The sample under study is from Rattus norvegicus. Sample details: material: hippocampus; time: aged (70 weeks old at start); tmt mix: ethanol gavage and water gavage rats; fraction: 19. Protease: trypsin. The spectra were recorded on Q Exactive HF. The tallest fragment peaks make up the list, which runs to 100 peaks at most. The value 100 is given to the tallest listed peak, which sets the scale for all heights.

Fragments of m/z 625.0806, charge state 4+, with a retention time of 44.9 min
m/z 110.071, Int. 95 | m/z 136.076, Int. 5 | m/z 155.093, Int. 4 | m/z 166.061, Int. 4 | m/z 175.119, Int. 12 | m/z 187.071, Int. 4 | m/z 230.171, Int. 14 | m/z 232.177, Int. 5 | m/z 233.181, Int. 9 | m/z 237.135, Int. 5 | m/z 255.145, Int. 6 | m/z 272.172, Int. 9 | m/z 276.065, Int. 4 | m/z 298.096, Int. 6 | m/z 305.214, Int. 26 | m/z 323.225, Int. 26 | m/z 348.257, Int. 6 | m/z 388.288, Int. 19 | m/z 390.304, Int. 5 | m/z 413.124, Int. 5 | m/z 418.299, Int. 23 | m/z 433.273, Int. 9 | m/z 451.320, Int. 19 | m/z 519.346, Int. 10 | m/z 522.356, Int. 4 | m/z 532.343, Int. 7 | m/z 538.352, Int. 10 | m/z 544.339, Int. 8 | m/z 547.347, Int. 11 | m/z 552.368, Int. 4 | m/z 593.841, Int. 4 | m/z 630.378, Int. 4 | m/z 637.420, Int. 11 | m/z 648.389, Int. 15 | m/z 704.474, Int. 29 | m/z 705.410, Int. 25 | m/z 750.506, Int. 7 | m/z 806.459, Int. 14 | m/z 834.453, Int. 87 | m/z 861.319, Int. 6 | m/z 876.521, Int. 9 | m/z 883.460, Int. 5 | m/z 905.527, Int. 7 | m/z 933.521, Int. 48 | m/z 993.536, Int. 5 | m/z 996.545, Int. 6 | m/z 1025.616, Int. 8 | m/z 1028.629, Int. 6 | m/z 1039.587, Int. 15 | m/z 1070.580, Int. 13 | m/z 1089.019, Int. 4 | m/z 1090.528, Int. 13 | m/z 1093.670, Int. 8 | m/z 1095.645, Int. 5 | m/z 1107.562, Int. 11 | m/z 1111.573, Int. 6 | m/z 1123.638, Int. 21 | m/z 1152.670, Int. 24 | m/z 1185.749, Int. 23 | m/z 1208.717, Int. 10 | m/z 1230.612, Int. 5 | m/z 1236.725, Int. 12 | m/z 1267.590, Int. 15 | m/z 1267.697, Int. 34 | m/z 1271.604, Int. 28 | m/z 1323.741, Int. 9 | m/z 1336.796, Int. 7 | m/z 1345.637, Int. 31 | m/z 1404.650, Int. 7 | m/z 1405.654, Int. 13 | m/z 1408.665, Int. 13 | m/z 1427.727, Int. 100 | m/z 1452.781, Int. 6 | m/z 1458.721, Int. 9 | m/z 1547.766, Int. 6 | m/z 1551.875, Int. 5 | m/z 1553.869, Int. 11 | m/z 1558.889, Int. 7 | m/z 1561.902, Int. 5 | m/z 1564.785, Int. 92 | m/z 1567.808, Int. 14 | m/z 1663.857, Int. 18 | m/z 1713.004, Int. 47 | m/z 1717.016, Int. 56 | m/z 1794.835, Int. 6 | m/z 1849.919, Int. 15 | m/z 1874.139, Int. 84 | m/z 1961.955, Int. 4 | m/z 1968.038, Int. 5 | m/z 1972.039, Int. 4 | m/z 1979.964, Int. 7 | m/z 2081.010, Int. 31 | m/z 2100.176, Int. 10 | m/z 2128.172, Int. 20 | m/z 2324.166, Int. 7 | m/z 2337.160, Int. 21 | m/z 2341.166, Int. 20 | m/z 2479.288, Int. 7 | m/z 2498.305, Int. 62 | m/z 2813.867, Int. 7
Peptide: [TMTpro]-ITEGEVHC[Carbamidomethyl]DIYGDK[TMTpro]PR
ID confidence: 0.99
PTMs: a TMTpro tag on the N-terminus, carbamidomethylation on C8 and a TMTpro tag on K14 | Elemental formula: C96[13C]14H175N25[15N]4O34S | Calculated mass: 2496.2928 Da | Precursor mass error: +0.2 ppm | Explained intensity: 48% | Backbone bonds with an ion: 14 of 15 | Organism: Rattus norvegicus | Neutral mass: 2496.293 Da
Explained peaks:
m/z 175.119: y1
m/z 272.172: y2
m/z 704.474: y3
m/z 876.521: y5
m/z 1039.587: y6
m/z 1152.670: y7
m/z 1267.697: y8
m/z 1427.727: y9
m/z 1564.785: y10
m/z 1663.857: y11
m/z 1849.919: y13
m/z 418.299: b1
m/z 519.346: b2
m/z 648.389: b3
m/z 705.410: b4
m/z 834.453: b5
m/z 933.521: b6
m/z 1070.580: b7
m/z 1230.612: b8
m/z 1345.637: b9
m/z 1458.721: b10
m/z 255.145: y2-NH3
m/z 1547.766: y10-NH3
m/z 630.378: b3-H2O
m/z 390.304: a1
m/z 806.459: a5
m/z 905.527: a6
m/z 187.071: internal EG
m/z 237.135: internal VH
m/z 276.065: internal C[Carbamidomethyl]D
m/z 298.096: internal HC[Carbamidomethyl]
m/z 413.124: internal HC[Carbamidomethyl]D
m/z 110.071: imm H
m/z 136.076: imm Y
m/z 305.214: whole tag